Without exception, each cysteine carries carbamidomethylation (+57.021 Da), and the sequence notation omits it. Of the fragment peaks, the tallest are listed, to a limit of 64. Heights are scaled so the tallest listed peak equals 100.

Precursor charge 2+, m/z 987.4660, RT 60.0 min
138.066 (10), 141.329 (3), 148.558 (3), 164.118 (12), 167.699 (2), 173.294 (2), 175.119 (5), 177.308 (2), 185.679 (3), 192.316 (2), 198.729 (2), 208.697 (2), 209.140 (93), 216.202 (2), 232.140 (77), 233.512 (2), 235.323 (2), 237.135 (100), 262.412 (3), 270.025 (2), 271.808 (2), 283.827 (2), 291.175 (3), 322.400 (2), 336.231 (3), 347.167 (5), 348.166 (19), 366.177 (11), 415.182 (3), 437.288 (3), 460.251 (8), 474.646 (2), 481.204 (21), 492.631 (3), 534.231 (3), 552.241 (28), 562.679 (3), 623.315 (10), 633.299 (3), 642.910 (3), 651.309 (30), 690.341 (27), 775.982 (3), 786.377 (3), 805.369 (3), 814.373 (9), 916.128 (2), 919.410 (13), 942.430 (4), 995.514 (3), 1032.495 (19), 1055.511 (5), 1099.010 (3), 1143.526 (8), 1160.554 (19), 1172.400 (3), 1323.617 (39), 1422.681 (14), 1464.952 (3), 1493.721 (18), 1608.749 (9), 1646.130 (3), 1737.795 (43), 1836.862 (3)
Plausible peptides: unidentified
Measured neutral mass: 1972.917 Da

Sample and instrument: Proteins were subjected to digestion with trypsin. Instrument of acquisition: Q Exactive.